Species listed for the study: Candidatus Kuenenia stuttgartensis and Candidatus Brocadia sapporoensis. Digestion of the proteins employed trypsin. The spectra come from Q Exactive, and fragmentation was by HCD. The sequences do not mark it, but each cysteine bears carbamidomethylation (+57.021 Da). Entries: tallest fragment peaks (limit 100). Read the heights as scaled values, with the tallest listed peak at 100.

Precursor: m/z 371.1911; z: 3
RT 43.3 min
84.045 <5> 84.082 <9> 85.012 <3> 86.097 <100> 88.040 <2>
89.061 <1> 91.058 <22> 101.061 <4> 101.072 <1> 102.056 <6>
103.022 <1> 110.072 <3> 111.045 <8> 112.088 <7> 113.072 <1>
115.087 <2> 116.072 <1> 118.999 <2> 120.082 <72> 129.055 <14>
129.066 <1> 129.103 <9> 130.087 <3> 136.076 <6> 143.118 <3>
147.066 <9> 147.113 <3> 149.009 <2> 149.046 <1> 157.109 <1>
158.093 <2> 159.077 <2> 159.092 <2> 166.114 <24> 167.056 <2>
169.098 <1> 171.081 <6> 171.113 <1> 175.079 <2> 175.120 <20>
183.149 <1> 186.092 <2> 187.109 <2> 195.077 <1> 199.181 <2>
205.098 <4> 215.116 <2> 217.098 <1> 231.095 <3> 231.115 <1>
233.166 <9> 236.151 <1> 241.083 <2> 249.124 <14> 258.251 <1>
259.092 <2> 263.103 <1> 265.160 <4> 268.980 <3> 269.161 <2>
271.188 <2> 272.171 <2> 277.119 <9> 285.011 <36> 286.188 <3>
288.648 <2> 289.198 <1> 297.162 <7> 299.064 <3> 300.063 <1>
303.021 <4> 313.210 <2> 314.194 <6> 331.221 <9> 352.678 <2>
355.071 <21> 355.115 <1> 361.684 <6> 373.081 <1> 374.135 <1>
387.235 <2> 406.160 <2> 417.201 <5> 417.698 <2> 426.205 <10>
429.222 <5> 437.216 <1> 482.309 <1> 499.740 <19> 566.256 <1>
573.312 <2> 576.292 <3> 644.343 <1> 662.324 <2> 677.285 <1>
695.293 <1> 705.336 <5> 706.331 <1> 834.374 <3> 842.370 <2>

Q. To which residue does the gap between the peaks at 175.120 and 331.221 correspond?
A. Subtraction gives 156.101, which matches the residue mass of arginine (R) (156.101).

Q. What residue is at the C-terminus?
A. Arginine, i.e. R.

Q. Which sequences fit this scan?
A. IFEEFDRR (almost certain)

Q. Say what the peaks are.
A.
84.045,imm(E-H2O)
86.097,imm(L/I)
88.040,imm(D)
102.056,imm(E)
112.088,imm(R-NH3)
120.082,imm(F)
157.109,y1-H2O
158.093,y1-NH3
166.114,y2(2+)
175.120,y1
215.116,y3-NH3(2+)
233.166,a2
241.083,int. EE-H2O
249.124,int. FE-CO
259.092,int. EE
263.103,int. FD
277.119,int. FE
288.648,y4-NH3(2+)
297.162,y4(2+)
313.210,y2-H2O
314.194,y2-NH3
331.221,y2
352.678,y5-H2O(2+)
361.684,y5(2+)
406.160,int. FEE
417.201,y6-H2O(2+)
426.205,y6(2+)
429.222,y3-NH3
499.740,y7(2+)
576.292,y4-NH3
705.336,y5-NH3
834.374,y6-NH3

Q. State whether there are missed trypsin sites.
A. Cleavage did not occur after R7; the total is 1.

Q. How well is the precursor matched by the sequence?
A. The error is +5.1 ppm, given a calculated m/z of 371.1892.

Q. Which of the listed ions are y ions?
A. y1, y2, y4, y5, y6 and y7.